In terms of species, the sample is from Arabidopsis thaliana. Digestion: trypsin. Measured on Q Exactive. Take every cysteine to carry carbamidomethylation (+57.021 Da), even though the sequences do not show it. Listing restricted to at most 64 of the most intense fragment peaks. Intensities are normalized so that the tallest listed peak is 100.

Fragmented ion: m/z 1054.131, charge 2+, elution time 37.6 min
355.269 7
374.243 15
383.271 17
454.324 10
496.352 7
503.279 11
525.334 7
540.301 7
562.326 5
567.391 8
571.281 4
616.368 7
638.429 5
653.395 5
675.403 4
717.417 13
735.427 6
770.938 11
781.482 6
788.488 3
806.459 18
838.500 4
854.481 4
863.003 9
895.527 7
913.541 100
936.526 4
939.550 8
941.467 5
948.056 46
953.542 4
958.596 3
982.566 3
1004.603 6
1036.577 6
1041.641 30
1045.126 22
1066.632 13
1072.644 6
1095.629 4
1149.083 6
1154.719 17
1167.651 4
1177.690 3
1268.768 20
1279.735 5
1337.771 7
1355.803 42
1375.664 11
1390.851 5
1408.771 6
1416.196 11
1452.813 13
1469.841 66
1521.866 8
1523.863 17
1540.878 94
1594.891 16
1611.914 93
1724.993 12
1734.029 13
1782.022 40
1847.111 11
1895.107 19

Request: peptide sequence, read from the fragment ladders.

Taking the precursor at m/z 1054.131 with its charge of 2+, we get a neutral mass of 2106.247 Da.

y ions read from the C-terminal end; the starting point is water plus a proton (19.018):
y? 374.243: +355.225 = a gap, not read here
y? 503.279: +129.036 = E
y? 616.368: +113.089 = L/I
y? 717.417: +101.049 = T
y? 913.541: +196.124 = possibly P + V
y? 1041.641: +128.100 = K
y? 1154.719: +113.078 = L/I
y? 1268.768: +114.049 = N
y? 1355.803: +87.035 = S
y? 1469.841: +114.038 = N
y? 1540.878: +71.037 = A
y? 1611.914: +71.036 = A
y? 1724.993: +113.079 = L/I
y? 1782.022: +57.029 = G
y? 1895.107: +113.085 = L/I
Spacing between the final y ion and MH+: 212.15 = possibly L/I + V

In the b series, reading runs from the N-terminus and begins at a proton (1.007):
b? 383.271: +382.264 = a gap, not read here
b? 496.352: +113.081 = L/I
b? 567.391: +71.039 = A
b? 638.429: +71.038 = A
b? 953.542: +315.113 = possibly E + W
b? 1066.632: +113.090 = L/I
b? 1390.851: +324.219 = a gap, not read here
b? 1734.029: +343.178 = a gap, not read here
b? 1847.111: +113.082 = L/I
Beyond the last b ion, up to the whole peptide (MH+, less water): 242.13 = possibly E + L/I, or K + N

From these steps alone: [212.15 Da]LGLAANSNLK[196.124 Da]TLEL[242.13 Da]. L stands for leucine or isoleucine, which have the same mass.

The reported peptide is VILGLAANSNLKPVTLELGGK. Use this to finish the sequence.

212.15 = VI (calculated 212.152)
196.124 = PV (calculated 196.121)
242.13 = GGK (calculated 242.138)
Calculated mass 2106.241 Da; observed 2106.247 Da.

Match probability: 99%
Fragment assignments:
y4	374.243
b4	383.271
b5	496.352
y5	503.279
b6	567.391
y6	616.368
b7	638.429
int PVTLEL	653.395
y7	717.417
y14^2+	735.427
y15^2+	770.938
y16^2+	806.459
y17-17^2+	854.481
y17^2+	863.003
y9-18	895.527
y9	913.541
b10-17	936.526
y19-17^2+	939.550
y19^2+	948.056
b10	953.542
y20^2+	1004.603
y10	1041.641
precursor-18^2+	1045.126
b11	1066.632
y11	1154.719
b12-17	1177.690
y12	1268.768
y13-18	1337.771
y13	1355.803
b14	1390.851
y14-17	1452.813
y14	1469.841
y15-17	1523.863
y15	1540.878
y16-17	1594.891
y16	1611.914
y17	1724.993
b17	1734.029
y18	1782.022
b18	1847.111
y19	1895.107